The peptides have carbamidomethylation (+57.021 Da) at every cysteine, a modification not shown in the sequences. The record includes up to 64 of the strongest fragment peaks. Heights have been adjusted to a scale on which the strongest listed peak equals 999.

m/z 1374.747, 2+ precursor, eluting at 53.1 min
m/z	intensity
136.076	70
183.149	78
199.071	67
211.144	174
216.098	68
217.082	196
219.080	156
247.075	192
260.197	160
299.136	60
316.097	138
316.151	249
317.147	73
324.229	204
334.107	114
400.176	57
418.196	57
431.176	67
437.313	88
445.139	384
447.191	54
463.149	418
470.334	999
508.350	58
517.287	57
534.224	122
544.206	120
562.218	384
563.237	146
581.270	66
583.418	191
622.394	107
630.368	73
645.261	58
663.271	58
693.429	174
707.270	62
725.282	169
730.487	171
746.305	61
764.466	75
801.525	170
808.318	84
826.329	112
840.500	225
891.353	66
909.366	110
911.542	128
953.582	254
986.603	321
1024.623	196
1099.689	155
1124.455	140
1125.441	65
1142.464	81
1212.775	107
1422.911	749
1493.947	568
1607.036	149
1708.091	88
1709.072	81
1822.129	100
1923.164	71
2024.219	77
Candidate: DMSEVYTTNTIAPLLLGQAFLPLLK
Match confidence: 99%
Mods: none; Chemical formula: C127H206N28O37S; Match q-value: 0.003; Precursor neutral mass: 2747.479 Da
Peak annotations: imm(Y) (136.076); int PL-CO (183.149); int SE-H2O (199.071); int PL (211.144); int TN (216.098); int SE (217.082); a2 (219.080); b2 (247.075); y2 (260.197); int TTN-H2O (299.136); b3-H2O (316.097); int SEV (316.151); int TTN (317.147); int PLL (324.229); b3 (334.107); int TTNT (418.196); int PLLL (437.313); b4-H2O (445.139); int MSEV (447.191); b4 (463.149); y4 (470.334); a5 (534.224); b5-H2O (544.206); b5 (562.218); y5 (583.418); int PLLLGQ (622.394); b6-H2O (707.270); b6 (725.282); y6 (730.487); y7 (801.525); b7-H2O (808.318); b7 (826.329); b8-H2O (909.366); y18-NH3++ (953.582); y9 (986.603); y10 (1099.689); b10-H2O (1124.455); b10-NH3 (1125.441); b10 (1142.464); y11 (1212.775); y13 (1422.911); y14 (1493.947); y15 (1607.036); y16 (1708.091); y17 (1822.129); y18 (1923.164); y19 (2024.219)

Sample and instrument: The sample was digested using trypsin. Acquired on Q Exactive HF with HCD.